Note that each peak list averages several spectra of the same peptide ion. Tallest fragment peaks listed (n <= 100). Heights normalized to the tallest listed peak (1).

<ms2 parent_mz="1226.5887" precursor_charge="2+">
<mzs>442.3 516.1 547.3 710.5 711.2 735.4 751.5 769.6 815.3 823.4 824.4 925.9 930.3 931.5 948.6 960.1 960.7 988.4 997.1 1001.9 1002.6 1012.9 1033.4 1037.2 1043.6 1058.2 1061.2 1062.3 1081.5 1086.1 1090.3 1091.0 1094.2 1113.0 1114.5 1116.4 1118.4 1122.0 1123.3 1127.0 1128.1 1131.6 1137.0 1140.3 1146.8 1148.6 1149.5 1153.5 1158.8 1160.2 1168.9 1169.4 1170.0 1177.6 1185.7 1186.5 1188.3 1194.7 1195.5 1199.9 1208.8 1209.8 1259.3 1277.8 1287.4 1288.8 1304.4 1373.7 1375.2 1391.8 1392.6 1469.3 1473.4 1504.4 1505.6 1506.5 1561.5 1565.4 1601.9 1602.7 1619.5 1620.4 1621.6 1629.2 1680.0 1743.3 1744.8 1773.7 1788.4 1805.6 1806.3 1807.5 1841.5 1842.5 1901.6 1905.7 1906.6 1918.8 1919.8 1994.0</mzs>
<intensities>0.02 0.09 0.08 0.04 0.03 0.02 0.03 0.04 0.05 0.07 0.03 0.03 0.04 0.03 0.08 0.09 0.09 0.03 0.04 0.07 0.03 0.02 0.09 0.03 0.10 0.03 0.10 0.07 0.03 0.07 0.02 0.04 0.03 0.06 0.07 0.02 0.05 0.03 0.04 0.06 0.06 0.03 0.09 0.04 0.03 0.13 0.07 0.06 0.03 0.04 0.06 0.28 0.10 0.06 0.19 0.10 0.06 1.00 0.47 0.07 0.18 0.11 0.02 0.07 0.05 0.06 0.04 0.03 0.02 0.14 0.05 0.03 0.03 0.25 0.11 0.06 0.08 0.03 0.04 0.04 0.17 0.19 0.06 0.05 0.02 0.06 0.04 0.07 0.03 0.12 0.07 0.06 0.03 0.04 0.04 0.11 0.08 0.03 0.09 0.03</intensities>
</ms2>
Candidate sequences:
1) DGTLM[+15.9949]LWDLNESTHLYSLEAK [very strong]
Modifications: oxidation on M5 | Molecular formula: C108H166N26O37S | Theoretical neutral mass: 2451.1628 Da | Matched intensity: 29% | Residues whose order the peaks leave open: G2-M5, L9-E11, S12-H14, L15-Y16, S17-K21
Explained peaks:
* 516.1 = b5-H2O+
* 547.3 = y5+
* 823.4 = y7+
* 824.4 = y7+ isotope
* 930.3 = b8-H2O+
* 960.1 = y8+ or y16++
* 1033.4 = y17++ or a9+
* 1061.2 = b9+ or y9+
* 1148.6 = y10+
* 1149.5 = y10+ isotope
* 1169.4 = y20++
* 1259.3 = y11-H2O+
* 1287.4 = b11-NH3+
* 1304.4 = b11+
* 1504.4 = y13+
* 1505.6 = y13+ isotope
* 1619.5 = y14+
* 1620.4 = y14+ isotope
* 1805.6 = y15+
* 1901.6 = y16-NH3+
* 1905.7 = b16+
* 1906.6 = b16+ isotope
* 1918.8 = y16+

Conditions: The sample analysed here came from Schizosaccharomyces pombe. The data were collected using CID fragmentation. Fragment m/z values are accurate only to about 0.5.